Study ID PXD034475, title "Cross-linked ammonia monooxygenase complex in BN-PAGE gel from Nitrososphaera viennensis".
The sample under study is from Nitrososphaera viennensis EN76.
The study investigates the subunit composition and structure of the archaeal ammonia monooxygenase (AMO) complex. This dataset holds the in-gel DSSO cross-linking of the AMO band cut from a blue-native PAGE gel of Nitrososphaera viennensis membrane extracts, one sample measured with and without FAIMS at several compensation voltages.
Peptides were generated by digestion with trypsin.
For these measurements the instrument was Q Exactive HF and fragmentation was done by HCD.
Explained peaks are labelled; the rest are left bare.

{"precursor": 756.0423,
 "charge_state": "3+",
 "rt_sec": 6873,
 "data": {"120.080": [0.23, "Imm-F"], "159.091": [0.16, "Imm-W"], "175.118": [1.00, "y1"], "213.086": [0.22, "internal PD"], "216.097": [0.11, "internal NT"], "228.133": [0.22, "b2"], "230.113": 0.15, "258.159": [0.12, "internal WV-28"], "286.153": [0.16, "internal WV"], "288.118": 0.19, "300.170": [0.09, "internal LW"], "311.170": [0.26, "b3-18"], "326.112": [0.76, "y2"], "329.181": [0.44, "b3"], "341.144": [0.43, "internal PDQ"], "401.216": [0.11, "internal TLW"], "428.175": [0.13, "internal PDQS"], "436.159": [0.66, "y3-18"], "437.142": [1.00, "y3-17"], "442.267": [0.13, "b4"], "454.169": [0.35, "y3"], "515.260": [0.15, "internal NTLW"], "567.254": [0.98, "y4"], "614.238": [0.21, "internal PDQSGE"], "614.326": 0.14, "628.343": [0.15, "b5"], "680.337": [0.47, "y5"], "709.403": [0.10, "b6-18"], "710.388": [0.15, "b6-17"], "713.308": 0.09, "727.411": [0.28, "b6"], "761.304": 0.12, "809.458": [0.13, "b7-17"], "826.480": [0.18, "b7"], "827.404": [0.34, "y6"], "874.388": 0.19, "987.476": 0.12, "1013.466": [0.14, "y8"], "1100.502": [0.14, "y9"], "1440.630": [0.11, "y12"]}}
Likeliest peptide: INTLWVVPDQSGEFLIQC[Trioxidation]R
Posterior probability: 0.90
Modifications: trioxidation on C18
Chemical formula: C100H156N26O32S
Backbone bonds with an ion: 14 of 18
Protein: Putative heme-copper oxidase subunit II (coxB, A0A060HPG5)
Location: 102-120
Order taken from the database: I1-N2, P8-Q10, G12-E13